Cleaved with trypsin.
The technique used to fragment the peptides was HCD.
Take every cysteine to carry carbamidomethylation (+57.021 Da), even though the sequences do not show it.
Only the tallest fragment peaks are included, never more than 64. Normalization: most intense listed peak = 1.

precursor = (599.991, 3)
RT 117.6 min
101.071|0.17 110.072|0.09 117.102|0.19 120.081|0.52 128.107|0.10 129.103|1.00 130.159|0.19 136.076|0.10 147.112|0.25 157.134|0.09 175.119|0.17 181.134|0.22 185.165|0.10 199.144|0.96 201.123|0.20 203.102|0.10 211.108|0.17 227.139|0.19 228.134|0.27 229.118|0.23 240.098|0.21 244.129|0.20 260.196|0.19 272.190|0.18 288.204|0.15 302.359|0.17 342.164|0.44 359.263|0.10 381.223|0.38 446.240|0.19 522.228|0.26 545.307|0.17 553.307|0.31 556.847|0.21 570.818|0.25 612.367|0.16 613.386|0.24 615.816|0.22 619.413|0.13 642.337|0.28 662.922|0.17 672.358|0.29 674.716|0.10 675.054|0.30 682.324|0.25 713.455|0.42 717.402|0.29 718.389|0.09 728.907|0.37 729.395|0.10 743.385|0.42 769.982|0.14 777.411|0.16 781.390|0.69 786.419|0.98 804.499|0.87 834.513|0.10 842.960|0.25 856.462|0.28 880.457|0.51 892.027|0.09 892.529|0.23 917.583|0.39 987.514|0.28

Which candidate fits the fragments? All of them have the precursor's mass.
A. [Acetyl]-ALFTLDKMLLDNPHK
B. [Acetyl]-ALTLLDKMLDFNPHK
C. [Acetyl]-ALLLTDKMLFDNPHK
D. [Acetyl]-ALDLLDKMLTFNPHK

Best fit: D
For the b and y ions, the match counts are 5 for A, 6 for B, 5 for C and 13 for D.

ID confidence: almost certain
Ion assignments:
ion	m/z
imm(H)	110.072
imm(F)	120.081
y(1)-H2O	129.103
y(1)	147.112
a(2)	199.144
b(2)	227.139
b(3)	342.164
y(3)	381.223
y(10)++	615.816
y(5)	642.337
y(11)++	672.358
y(12)++	728.907
y(6)	743.385
y(13)-H2O++	777.411
y(13)++	786.419
y(14)++	842.960
y(7)	856.462
y(8)	987.514